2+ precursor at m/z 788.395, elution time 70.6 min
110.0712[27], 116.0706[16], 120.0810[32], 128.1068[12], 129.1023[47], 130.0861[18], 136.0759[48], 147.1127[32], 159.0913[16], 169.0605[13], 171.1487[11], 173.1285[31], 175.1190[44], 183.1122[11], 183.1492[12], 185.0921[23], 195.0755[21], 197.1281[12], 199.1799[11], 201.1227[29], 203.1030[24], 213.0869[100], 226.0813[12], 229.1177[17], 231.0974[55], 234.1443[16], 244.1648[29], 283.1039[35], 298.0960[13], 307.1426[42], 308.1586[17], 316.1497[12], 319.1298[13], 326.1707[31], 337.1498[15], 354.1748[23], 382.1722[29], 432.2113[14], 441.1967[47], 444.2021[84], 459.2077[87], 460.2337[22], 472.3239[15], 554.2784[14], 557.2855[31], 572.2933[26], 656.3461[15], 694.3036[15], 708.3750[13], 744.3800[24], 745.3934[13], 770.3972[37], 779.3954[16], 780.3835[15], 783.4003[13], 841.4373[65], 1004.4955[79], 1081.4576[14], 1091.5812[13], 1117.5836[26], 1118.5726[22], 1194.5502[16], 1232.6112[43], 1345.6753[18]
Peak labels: 147.1127 y1 +K | 307.1426 y2 +C[Carbamidomethyl] | 444.2021 y3 +H | 557.2855 y4 +I | 656.3461 y5 +V | 770.3972 y6 +N | 841.4373 y7 +A | 1004.4955 y8 +Y | 1117.5836 y9 +L | 1232.6112 y10 +D | 231.0974 b2 +[Acetyl]-TS | 459.2077 b4 +LD | 572.2933 b5 +L | 129.1023 y1-H2O | 130.0861 y1-NH3 | 213.0869 b2-H2O | 326.1707 b3-H2O | 441.1967 b4-H2O | 554.2784 b5-H2O | 116.0706 a1 | 203.1030 a2 | 779.3954 precursor-H2O^2 | 173.1285 int SL-CO | 183.1122 int SL-H2O | 201.1227 int SL | 229.1177 int LD | 298.0960 int HC[Carbamidomethyl] | 316.1497 int SLD | 110.0712 imm(H) | 136.0759 imm(Y)
Rank 1: [Acetyl]-TSLDLYANVIHC[Carbamidomethyl]K
Confidence in the match: likely, 80%
Other candidates: something unlisted [unlikely, 20%]

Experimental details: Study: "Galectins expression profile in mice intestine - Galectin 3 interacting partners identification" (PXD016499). Taxonomy: Mus musculus. Digest: trypsin. The data were collected using HCD fragmentation.